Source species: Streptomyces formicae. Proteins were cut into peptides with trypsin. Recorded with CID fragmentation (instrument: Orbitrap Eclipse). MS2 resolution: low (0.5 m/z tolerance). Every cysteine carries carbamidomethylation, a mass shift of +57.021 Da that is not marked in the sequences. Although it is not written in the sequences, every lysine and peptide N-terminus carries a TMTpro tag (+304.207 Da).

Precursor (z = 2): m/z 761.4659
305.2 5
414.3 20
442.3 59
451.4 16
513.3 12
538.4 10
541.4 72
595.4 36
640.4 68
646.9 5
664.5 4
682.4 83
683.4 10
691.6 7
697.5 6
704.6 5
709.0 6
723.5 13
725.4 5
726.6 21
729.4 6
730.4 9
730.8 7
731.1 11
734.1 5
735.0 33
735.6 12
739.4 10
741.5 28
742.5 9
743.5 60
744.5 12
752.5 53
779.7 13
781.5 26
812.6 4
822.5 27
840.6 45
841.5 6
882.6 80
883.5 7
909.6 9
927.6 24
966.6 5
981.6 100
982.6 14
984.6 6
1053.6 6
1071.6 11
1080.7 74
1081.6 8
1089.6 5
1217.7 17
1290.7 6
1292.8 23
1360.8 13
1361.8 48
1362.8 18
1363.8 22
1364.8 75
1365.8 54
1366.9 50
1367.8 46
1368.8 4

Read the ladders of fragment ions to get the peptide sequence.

At charge 2+, a precursor m/z of 761.4659 gives a neutral mass of 1520.917 Da.

y ladder as read from the C-terminus, with water plus a proton (19.018) as the base:
y1 451.4: +432.4 = K(+304.21)
y2 538.4: +87.0 = S
y3 595.4: +57.0 = G
y4 682.4: +87.0 = S
y5 781.5: +99.1 = V
y6 882.6: +101.1 = T
y7 981.6: +99.0 = V
y8 1080.7: +99.1 = V
Spacing between the final y ion and MH+: 441.2 = H with the terminal +304.21

Series: b; read from: N-terminus; start: a proton (1.007):
b1 442.3: +441.3 = H with the terminal +304.21
b2 541.4: +99.1 = V
b3 640.4: +99.0 = V
b4 741.5: +101.1 = T
b5 840.6: +99.1 = V
b6 927.6: +87.0 = S
b7 984.6: +57.0 = G
b8 1071.6: +87.0 = S
MH+ - H2O - last b ion: 432.3 = K(+304.21)

For the matched peptide, HVVTVSGSK, the calculated mass is 1520.917 Da.

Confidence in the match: 0.99
Fragment annotation: 451.4 y1 | 538.4 y2 | 595.4 y3 | 682.4 y4 | 781.5 y5 | 882.6 y6 | 981.6 y7 | 1080.7 y8 | 442.3 b1 | 541.4 b2 | 640.4 b3 | 741.5 b4 | 840.6 b5 | 927.6 b6 | 984.6 b7 | 1071.6 b8 | 664.5 y4-H2O | 723.5 b4-H2O | 822.5 b5-H2O | 909.6 b6-H2O | 966.6 b7-H2O | 1053.6 b8-H2O | 414.3 a1 | 513.3 a2 | 812.6 a5 | 752.5 parent-H2O++ | 683.4 y4 iso1 | 742.5 b4 iso1 | 841.5 b5 iso1 | 883.5 y6 iso1 | 982.6 y7 iso1 | 1081.6 y8 iso1